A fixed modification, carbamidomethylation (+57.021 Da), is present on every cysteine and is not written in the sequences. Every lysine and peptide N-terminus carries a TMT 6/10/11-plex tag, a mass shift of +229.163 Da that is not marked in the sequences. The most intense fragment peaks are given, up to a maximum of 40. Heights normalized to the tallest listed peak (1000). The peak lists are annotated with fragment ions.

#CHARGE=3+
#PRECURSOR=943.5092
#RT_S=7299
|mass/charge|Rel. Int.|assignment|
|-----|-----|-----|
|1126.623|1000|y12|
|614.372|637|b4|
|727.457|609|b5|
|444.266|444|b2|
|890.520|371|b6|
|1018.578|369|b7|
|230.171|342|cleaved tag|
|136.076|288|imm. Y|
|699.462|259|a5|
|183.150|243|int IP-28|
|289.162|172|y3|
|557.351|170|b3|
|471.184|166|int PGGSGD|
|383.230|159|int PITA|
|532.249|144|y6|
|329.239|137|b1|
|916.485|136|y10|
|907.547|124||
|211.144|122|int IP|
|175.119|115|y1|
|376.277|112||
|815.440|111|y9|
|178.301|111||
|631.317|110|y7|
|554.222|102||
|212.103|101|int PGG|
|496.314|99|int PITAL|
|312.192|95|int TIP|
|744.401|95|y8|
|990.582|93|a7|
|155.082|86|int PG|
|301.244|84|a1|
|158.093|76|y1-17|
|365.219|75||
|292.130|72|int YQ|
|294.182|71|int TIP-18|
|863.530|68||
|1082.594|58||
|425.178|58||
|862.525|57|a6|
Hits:
  VDLGIYQPGGSGDTIPITALVGGEGGR - 0.99
Modifications: only the fixed ones | Precursor mass error: +4.9 ppm | Intensity explained: 91% | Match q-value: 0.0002 | Source protein: Misshapen-like kinase 1 (Mink1, Q9JM52) | Position in protein: 931-957 | Species: Mus musculus | Observed mass: 2827.506 Da | Termini: one end was not made by the enzyme | Order taken from the database: P8-I15, P16-I17, G22-E24

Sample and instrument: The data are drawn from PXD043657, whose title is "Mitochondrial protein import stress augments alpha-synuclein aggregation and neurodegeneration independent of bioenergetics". This sample is of Mus musculus origin. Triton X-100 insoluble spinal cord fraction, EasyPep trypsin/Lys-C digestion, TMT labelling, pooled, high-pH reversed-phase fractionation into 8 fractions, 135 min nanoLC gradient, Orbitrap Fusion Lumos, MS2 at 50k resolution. Proteins were subjected to digestion with trypsin. Tandem mass spectra were obtained on Orbitrap Fusion Lumos.